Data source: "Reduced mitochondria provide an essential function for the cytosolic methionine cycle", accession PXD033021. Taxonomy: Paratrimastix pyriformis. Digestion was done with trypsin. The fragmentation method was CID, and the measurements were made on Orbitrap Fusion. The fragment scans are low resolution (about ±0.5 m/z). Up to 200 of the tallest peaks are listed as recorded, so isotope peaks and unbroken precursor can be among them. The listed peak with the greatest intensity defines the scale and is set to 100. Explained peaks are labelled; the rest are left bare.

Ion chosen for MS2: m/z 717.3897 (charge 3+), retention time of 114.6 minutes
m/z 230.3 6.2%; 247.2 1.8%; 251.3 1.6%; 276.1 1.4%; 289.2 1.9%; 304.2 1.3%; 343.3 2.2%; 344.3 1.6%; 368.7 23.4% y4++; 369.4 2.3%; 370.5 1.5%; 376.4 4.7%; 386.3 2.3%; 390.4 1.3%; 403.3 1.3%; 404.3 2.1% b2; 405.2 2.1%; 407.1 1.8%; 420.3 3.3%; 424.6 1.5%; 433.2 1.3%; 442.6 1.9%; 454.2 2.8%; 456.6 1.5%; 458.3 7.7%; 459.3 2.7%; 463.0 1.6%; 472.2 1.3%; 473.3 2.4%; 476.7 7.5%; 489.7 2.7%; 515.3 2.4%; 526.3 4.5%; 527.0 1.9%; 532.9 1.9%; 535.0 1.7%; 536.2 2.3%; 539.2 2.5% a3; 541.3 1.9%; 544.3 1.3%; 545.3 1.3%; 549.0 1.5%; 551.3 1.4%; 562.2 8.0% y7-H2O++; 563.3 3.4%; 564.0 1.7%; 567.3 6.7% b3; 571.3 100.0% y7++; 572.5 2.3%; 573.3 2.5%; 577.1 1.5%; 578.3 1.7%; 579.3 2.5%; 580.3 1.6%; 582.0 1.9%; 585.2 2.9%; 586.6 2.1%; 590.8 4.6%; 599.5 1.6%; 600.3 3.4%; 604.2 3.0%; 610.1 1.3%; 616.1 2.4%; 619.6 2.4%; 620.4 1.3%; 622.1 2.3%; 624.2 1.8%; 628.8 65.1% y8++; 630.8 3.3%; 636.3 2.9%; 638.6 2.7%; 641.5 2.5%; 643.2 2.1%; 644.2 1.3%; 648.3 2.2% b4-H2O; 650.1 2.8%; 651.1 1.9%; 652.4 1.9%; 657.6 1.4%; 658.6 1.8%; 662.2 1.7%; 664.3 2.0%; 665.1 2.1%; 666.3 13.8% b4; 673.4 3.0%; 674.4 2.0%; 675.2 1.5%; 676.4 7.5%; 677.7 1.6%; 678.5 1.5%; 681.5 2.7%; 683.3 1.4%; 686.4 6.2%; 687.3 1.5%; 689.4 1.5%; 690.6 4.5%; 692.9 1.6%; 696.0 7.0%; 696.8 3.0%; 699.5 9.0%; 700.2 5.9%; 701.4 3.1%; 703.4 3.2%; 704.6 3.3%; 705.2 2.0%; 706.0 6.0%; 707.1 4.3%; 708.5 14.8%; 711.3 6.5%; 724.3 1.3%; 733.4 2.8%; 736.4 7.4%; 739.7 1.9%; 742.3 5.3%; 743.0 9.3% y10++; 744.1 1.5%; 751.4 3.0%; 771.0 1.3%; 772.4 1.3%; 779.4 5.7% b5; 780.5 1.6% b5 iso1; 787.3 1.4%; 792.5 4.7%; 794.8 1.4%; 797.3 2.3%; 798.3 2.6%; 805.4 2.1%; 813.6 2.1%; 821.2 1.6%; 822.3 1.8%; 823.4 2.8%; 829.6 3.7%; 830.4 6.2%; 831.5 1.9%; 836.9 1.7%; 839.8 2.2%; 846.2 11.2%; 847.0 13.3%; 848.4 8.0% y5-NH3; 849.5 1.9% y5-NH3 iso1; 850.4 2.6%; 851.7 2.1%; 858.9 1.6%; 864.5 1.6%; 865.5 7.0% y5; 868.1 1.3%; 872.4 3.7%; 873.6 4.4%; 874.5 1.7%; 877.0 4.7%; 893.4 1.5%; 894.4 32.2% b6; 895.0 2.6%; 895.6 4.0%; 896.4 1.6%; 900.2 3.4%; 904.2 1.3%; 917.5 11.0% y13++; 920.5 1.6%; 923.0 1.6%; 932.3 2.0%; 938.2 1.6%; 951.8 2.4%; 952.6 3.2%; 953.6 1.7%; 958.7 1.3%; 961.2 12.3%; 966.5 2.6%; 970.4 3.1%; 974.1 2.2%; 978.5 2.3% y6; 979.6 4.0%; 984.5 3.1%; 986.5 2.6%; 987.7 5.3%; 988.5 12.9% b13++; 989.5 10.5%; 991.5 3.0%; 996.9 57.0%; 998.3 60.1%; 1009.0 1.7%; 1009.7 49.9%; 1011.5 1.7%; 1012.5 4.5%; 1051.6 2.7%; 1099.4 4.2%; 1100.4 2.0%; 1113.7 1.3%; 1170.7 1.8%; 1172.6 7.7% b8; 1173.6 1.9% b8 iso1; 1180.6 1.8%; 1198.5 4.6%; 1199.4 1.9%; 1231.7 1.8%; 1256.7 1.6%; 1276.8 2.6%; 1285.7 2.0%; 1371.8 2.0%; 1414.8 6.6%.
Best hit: [+229.1629]-SSYVLDDYIEGFK[+229.1629]R - 0.99
Formula: C93[13C]8H154N20[15N]2O29; Theoretical neutral mass: 2149.1461 Da; Explained intensity: 32%; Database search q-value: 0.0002; Source protein: Actin-binding protein F (PAPYR_115, A0ABQ8UXR4); Species: Paratrimastix pyriformis; Measured neutral mass: 2149.147 Da; Order not shown by the fragments: G11-K13